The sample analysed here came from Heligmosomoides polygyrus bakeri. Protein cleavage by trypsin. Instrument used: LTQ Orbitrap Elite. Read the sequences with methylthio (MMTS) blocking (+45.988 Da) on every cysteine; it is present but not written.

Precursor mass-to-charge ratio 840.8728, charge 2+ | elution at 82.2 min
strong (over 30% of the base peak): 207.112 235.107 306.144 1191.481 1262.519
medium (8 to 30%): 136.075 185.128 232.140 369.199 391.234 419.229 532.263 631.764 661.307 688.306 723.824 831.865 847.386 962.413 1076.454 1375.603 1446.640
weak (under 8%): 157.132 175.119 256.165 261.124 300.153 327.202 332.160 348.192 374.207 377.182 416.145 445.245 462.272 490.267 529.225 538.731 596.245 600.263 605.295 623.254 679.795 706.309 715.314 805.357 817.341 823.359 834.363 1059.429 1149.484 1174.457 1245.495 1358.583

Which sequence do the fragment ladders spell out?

At charge 2+, a precursor m/z of 840.8728 gives a neutral mass of 1679.731 Da.

y series, read from the C-terminus, beginning at water plus a proton (19.018):
y1 175.119: +156.101 = R
y2 232.140: +57.021 = G
y3 369.199: +137.059 = H
y4 532.263: +163.064 = Y
y5 661.307: +129.044 = E
y6 847.386: +186.079 = W
y7 962.413: +115.027 = D
y8 1076.454: +114.041 = N
y9 1191.481: +115.027 = D
y10 1262.519: +71.038 = A
y11 1375.603: +113.084 = L/I
y12 1446.640: +71.037 = A
From the last y ion up to MH+: 234.10 = possibly A + Y, or F + S, or H + P

b ions read from the N-terminal end; the starting point is a proton (1.007):
b2 235.107: +234.100 = possibly A + Y, or F + S, or H + P
b3 306.144: +71.037 = A
b4 419.229: +113.085 = L/I
b5 490.267: +71.038 = A
b6 605.295: +115.028 = D
b8 834.363: +229.068 = possibly D + N
b10 1149.484: +315.121 = possibly E + W

Partial sequence: [234.100 Da]ALADNDWEYHGR. I and L are not distinguished.

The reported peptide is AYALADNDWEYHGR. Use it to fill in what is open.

- AY: calculated 234.100, observed 234.100
The peptide's calculated mass is 1679.733 Da.

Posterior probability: 99%
Peak identities:
  136.075 imm Y
  157.132 AL-CO internal
  175.119 y1
  185.128 AL internal
  207.112 a2
  232.140 y2
  235.107 b2
  256.165 ALA internal
  300.153 LAD internal
  306.144 b3
  348.192 YAL internal
  369.199 y3
  391.234 a4
  416.145 ADND internal
  419.229 b4
  462.272 a5
  490.267 b5
  532.263 y4
  538.731 y8²⁺
  596.245 y9²⁺
  605.295 b6
  623.254 y10-NH3²⁺
  631.764 y10²⁺
  661.307 y5
  679.795 y11-NH3²⁺
  688.306 y11²⁺
  715.314 y12-NH3²⁺
  723.824 y12²⁺
  805.357 y13²⁺
  817.341 b8-NH3
  831.865 parent-H2O²⁺
  834.363 b8
  847.386 y6
  962.413 y7
  1059.429 y8-NH3
  1076.454 y8
  1149.484 b10
  1174.457 y9-NH3
  1191.481 y9
  1245.495 y10-NH3
  1262.519 y10
  1358.583 y11-NH3
  1375.603 y11
  1446.640 y12